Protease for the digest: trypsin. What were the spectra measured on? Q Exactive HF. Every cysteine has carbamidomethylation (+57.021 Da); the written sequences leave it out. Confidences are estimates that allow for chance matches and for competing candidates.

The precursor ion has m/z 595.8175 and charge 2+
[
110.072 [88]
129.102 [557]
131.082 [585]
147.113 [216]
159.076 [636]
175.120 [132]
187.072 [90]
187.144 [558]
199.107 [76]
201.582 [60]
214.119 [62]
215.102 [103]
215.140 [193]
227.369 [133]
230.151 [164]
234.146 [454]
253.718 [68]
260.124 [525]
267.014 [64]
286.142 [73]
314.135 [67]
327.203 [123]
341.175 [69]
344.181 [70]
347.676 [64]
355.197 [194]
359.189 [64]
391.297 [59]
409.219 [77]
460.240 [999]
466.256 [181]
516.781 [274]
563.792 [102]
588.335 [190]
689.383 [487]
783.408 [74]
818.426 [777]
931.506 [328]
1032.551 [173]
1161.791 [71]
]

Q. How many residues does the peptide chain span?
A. Length: 11 residues.

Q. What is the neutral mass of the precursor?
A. In daltons, 1189.620, from (m/z − 1.00728) × 2.

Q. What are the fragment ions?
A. y1 147.113 | y2 234.146 | y4 460.240 | y5 588.335 | y6 689.383 | y7 818.426 | y8 931.506 | y8 2+ 466.256 | y9 1032.551 | y9 2+ 516.781 | b2 159.076 | b3 260.124 | y1-H2O 129.102 | b4-H2O 355.197 | a2 131.082 | internal TL-CO 187.144 | internal TL 215.140 | internal TK 230.151 | internal PES 314.135 | internal TKP 327.203 | internal TLE 344.181

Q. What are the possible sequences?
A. SATLETKPESK
Assignment confidence: almost certain, 99%

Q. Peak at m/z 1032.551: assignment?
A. It is y9 at m/z 1032.551: the last 9 residues (TLETKPESK), charge 1+.

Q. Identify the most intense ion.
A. Ion y4 is the peak at m/z 460.240: the last 4 residues (PESK), charge 1+.